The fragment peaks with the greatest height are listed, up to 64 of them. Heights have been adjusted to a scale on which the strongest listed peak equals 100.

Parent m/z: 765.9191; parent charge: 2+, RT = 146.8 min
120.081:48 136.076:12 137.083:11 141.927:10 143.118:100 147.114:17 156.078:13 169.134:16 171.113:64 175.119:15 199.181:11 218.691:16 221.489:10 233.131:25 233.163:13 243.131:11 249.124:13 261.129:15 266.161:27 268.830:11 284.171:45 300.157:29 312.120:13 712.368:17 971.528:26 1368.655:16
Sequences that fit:
#1 GLEFLLEQGFIHK (probable)
Mods: none; Elemental formula: C73H111N17O19; Precursor mass error: -0.4 ppm; Share of listed intensity explained: 61%; Bond coverage: 5 of 12; Source protein: Zinc uptake regulation protein (zur, B4EYJ3); Residues: 63-75; Protein's organism: Proteus mirabilis; Observed mass: 1529.824 Da
Explained peaks: a2 143.118, b2 171.113, immonium F 120.081, y2 284.171, b3 300.157, y2-H2O 266.161, y8 971.528, y1 147.114, int LE 243.131

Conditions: The study's record names Candida albicans and Proteus mirabilis HI4320. Sample conditions: strain: HI4320; medium: KBM cell culture medium; treatment: none (unconditioned medium); time: 5 h. Protease used: trypsin. Spectra from Q Exactive HF.